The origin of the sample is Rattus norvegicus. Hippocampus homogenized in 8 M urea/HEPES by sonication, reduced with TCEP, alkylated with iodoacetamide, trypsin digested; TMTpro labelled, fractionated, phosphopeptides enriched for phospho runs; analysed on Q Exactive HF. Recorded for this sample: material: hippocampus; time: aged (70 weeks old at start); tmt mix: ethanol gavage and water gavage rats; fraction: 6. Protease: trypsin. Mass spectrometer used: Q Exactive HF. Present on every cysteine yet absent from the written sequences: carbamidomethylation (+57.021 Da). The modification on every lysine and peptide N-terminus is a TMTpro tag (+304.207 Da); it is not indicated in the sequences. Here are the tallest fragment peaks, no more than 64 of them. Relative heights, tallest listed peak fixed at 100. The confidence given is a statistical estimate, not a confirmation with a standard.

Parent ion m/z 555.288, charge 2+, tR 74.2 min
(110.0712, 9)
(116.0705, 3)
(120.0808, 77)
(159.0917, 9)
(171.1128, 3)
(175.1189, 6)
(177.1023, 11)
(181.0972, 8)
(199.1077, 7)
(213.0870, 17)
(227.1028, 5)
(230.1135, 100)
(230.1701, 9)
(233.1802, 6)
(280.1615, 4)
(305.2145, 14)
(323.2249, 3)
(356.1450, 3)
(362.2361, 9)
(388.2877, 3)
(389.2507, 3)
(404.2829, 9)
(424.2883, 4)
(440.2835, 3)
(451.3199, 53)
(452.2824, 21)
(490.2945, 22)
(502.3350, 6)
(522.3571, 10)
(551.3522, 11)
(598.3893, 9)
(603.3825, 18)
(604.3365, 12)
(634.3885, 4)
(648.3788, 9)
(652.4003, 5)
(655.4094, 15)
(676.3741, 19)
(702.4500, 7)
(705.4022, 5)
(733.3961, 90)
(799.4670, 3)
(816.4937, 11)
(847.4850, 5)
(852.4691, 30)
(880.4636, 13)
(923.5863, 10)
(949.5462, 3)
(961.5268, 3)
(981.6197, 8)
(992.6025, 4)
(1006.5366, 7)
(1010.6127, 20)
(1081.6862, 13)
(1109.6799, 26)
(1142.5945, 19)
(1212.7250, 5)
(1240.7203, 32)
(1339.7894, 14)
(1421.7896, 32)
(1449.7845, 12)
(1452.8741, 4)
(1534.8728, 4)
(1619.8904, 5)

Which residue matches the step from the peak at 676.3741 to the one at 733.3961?
The distance between the peaks is 57.0220, which fits the residue mass of glycine (G), 57.0215.

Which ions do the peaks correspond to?
230.1135 [y2 +PN], 362.2361 [b1 +G], 490.2945 [b2 +Q], 676.3741 [b3 +W], 733.3961 [b4 +G], 880.4636 [b5 +F], 213.0870 [y2-NH3], 648.3788 [a3], 705.4022 [a4], 852.4691 [a5], 120.0808 [imm F], 159.0917 [imm W], 305.2145 [whole tag]

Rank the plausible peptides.
GQWGFPN
Est. probability: 0.90
Alternatives: nothing close